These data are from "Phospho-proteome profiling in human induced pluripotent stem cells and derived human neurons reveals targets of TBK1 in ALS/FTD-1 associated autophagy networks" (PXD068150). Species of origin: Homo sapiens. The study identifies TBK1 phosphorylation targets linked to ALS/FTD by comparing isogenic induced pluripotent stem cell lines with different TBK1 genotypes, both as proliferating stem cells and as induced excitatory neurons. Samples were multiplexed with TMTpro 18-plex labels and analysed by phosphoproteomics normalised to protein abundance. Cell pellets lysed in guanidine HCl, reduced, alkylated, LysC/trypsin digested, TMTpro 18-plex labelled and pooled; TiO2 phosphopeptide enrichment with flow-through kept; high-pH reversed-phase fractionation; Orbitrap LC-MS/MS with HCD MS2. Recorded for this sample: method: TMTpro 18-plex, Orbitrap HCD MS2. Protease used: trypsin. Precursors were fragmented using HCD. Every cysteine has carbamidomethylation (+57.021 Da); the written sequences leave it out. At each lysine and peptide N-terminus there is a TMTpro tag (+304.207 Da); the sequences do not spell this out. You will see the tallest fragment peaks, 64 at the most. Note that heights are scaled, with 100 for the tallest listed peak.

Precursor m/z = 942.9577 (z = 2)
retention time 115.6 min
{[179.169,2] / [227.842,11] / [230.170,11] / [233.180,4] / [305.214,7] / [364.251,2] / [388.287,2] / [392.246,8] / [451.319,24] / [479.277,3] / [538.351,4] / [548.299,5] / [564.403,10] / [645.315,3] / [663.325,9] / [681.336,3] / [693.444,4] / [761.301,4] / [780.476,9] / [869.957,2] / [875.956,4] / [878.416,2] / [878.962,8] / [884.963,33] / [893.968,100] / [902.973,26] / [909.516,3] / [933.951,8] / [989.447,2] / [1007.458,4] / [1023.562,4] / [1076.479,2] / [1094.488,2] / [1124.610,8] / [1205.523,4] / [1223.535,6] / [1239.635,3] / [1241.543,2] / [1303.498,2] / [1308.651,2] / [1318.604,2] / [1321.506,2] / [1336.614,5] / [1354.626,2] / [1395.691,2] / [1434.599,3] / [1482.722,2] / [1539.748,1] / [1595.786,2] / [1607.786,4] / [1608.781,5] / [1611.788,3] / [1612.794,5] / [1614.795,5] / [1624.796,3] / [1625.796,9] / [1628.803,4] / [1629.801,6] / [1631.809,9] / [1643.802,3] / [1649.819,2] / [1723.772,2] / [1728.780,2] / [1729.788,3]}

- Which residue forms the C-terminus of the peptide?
  K (lysine).

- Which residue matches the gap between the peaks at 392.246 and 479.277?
  The gap amounts to 87.031; the matching residue is serine (S) at residue mass 87.032.

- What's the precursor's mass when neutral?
  (m/z − 1.00728) × 2 = 1883.901 Da.

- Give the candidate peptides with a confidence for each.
  SSS[+79.9663]DTNESEIK
Match confidence: 98%

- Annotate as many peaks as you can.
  {"305.214": "intact tag", "364.251": "a1", "392.246": "b1", "451.319": "y1", "479.277": "b2", "548.299": "b3-H3PO4", "564.403": "y2", "663.325": "b4-H3PO4", "693.444": "y3", "761.301": "b4", "780.476": "y4", "878.416": "b6-H3PO4", "893.968": "precursor-H3PO4^2+", "909.516": "y5", "933.951": "precursor-H2O^2+", "1007.458": "b7-H3PO4", "1023.562": "y6", "1094.488": "b8-H3PO4", "1124.610": "y7", "1223.535": "b9-H3PO4", "1239.635": "y8", "1303.498": "b9-H2O", "1308.651": "y9-H3PO4", "1321.506": "b9", "1336.614": "b10-H3PO4", "1395.691": "y10-H3PO4", "1434.599": "b10"}

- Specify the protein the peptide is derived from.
  Ribonucleoside-diphosphate reductase subunit M2 B (RRM2B, Q7LG56), residues 18 to 28.

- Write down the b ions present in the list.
  b1, b2, b4, b9 and b10.

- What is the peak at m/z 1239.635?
  The m/z 1239.635 peak is y8, meaning the last 8 residues (DTNESEIK), charge 1+.

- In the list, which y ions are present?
  y1, y2, y3, y4, y5, y6, y7 and y8.